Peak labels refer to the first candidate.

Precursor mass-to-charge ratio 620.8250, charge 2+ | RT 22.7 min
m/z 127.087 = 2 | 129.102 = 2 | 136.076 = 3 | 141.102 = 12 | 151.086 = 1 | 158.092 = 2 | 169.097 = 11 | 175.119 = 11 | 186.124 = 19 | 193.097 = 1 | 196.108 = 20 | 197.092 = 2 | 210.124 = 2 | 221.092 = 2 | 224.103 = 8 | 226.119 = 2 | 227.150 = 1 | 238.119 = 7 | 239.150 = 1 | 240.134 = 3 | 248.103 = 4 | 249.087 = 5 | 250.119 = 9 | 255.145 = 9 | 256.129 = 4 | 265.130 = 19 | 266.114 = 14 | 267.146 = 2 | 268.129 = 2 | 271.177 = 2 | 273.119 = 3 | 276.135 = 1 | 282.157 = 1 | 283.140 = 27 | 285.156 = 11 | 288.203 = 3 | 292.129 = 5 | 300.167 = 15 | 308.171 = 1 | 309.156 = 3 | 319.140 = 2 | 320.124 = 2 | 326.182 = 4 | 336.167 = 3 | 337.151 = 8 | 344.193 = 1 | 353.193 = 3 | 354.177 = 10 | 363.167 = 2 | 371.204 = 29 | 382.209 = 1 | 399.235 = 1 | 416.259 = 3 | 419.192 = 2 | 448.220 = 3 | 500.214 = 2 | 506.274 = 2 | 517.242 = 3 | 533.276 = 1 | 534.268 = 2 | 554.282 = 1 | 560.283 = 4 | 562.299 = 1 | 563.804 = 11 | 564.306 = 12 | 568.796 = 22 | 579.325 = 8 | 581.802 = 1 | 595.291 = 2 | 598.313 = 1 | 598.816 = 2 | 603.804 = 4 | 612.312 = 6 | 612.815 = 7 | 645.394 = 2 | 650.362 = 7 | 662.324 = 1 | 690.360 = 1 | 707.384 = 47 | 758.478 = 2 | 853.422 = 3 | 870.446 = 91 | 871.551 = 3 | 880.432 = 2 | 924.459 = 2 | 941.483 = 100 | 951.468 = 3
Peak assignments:
- 175.119: y1 +R
- 288.203: y2 +L
- 416.259: y3 +Q
- 579.325: y4 +Y
- 650.362: y5 +A
- 707.384: y6 +G
- 870.446: y7 +Y
- 941.483: y8 +A
- 563.804: y9++ +K(cam)
- 300.167: b2 +NK(cam)
- 371.204: b3 +A
- 534.268: b4 +Y
- 662.324: b6 +GA
- 158.092: y1-NH3
- 271.177: y2-NH3
- 399.235: y3-NH3
- 562.299: y4-NH3
- 690.360: y6-NH3
- 853.422: y7-NH3
- 924.459: y8-NH3
- 282.157: b2-H2O
- 283.140: b2-NH3
- 353.193: b3-H2O
- 354.177: b3-NH3
- 517.242: b4-NH3
- 506.274: a4
- 612.312: p-NH3++
- 193.097: internal-YG-CO
- 221.092: internal-YG
- 292.129: internal-YQ
- 363.167: internal-AYQ
- 136.076: Y immonium
- 564.306: y9++ isotope
- 612.815: p-NH3++ isotope
Ranking: {"NK(cam)AYGAYQLR": 0.75}
Neutral mass: 1239.635 Da

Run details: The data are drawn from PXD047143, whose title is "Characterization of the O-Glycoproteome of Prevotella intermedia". Source species: Prevotella intermedia ATCC 25611 = DSM 20706. Protein cleavage by trypsin. The data come from Orbitrap Fusion Lumos.